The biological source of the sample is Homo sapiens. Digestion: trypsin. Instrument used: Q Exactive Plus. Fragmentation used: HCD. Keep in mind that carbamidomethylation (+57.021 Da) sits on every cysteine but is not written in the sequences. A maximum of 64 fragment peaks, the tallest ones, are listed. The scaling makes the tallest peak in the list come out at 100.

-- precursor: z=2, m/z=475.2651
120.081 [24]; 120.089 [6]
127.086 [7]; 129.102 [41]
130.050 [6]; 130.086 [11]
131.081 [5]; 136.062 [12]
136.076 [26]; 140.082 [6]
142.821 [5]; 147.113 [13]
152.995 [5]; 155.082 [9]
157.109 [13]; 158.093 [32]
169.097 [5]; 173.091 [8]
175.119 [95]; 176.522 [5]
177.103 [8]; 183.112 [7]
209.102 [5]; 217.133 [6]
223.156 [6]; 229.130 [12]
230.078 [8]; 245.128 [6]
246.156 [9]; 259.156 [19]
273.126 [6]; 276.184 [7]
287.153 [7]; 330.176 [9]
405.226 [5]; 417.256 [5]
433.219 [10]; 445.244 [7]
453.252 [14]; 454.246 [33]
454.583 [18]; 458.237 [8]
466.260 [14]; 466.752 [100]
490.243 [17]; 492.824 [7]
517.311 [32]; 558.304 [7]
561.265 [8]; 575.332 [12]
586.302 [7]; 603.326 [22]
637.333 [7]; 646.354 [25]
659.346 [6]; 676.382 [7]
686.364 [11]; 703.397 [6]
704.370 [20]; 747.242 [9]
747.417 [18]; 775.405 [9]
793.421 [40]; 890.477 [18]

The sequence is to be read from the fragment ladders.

Precursor record: m/z 475.2651 | charge 2+ | neutral mass 948.516 Da.

Starting from water plus a proton (19.018), the y series reads from the C-terminus:
y1 175.119: +156.101 = R
y2 246.156: +71.037 = A
y 517.311: +271.155 = a gap, left open
y 646.354: +129.043 = E
y 793.421: +147.067 = F
From the last y ion up to MH+: 156.10 = R

b ions in order from the N-terminus, measured from a proton (1.007):
b 433.219: +432.212 = a gap, left open
b 490.243: +57.024 = G
b 603.326: +113.083 = L/I
b 704.370: +101.044 = T
b 775.405: +71.035 = A
Gap from the last b ion to MH+ - H2O: 156.11 = R

We match the spectrum to RFEGLTAR, calculated mass 948.514 Da. Telling L from I takes more than these masses.

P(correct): 99%
Peak identities: 175.12 = y1 | 246.16 = y2 | 517.31 = y5 | 259.16 = y5^2 | 646.35 = y6 | 793.42 = y7 | 433.22 = b3 | 490.24 = b4 | 603.33 = b5 | 704.37 = b6 | 775.41 = b7 | 157.11 = y1-H2O | 158.09 = y1-NH3 | 229.13 = y2-NH3 | 330.18 = y3-NH3 | 287.15 = b2-NH3 | 586.30 = b5-NH3 | 686.36 = b6-H2O | 276.18 = a2 | 405.23 = a3 | 575.33 = a5 | 676.38 = a6 | 747.42 = a7 | 466.26 = prec-H2O^2 | 466.75 = prec-NH3^2 | 155.08 = internal-TA-H2O | 173.09 = internal-TA | 120.08 = F immonium